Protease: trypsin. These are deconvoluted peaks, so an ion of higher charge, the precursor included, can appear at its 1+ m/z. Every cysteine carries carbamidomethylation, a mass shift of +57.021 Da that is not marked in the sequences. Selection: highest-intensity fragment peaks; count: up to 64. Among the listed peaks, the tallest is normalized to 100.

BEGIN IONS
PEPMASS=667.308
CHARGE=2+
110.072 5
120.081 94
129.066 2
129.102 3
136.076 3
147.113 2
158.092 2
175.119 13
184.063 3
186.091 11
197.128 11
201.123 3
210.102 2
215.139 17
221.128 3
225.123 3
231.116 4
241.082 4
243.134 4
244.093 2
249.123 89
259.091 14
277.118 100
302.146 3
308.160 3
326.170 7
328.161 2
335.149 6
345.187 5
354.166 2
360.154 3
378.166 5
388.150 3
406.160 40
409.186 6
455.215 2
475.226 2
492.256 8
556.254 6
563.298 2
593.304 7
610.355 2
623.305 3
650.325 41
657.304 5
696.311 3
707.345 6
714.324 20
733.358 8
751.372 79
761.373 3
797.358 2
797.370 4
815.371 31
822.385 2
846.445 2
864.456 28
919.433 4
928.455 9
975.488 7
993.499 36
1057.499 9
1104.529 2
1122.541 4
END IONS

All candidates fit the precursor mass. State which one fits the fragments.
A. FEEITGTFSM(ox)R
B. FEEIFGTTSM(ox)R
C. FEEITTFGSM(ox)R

Option A. How many b and y ions does each candidate match? 10 for A, 7 for B and 8 for C.

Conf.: 99%
Fragment assignments: 277.118 = b_2+ | 120.081 = Imm-F | 249.123 = a_2+ | 751.372 = y_7-CH4SO+ | 650.325 = y_6-CH4SO+ | 406.160 = b_3+ | 993.499 = y_9-CH4SO+ | 815.371 = y_7+ | 864.456 = y_8-CH4SO+ | 714.324 = y_6+ | 215.139 = int. IT | 259.091 = int. EE | 175.119 = y_1+ | 197.128 = int. IT-H2O | 928.455 = y_8+ | 1057.499 = y_9+ | 492.256 = y_4-CH4SO+ | 593.304 = y_5-CH4SO+ | 556.254 = y_4+ | 409.186 = y_3+ | 657.304 = y_5+ | 345.187 = y_3-CH4SO+ | 378.166 = a_3+ | 241.082 = int. EE-H2O | 243.134 = int. EI | 1122.541 = y_10-CH4SO+ | 388.150 = b_3-H2O+ | 696.311 = y_6-H2O+ | 225.123 = int. EI-H2O | 797.358 = y_7-H2O+ | 158.092 = y_1-NH3+